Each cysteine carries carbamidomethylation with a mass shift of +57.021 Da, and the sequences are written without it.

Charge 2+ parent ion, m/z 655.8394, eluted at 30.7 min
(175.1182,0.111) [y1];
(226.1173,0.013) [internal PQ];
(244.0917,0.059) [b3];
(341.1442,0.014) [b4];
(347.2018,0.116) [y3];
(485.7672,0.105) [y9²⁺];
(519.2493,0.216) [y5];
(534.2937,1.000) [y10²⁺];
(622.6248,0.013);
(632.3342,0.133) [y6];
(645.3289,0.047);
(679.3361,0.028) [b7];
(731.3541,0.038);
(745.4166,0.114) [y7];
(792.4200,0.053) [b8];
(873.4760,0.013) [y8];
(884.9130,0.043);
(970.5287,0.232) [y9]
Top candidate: AGDPPQLIGN[Deamidated]ATR
Posterior probability: 0.98
Also possible: none close
PTMs: deamidation on N10
Formula: C55H91N17O20
Monoisotopic mass: 1309.6626 Da
Mass error: +1.2 ppm
Share of listed intensity explained: 94%
Bond coverage: 8 of 12
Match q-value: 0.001
Residues whose order the peaks leave open: A1-D3, G9-N10, A11-T12

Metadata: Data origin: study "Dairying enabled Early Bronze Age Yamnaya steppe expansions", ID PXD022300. The sample: organism: Homo sapiens; material: dental calculus (ancient). Protease used: trypsin. Measured on Q Exactive HF.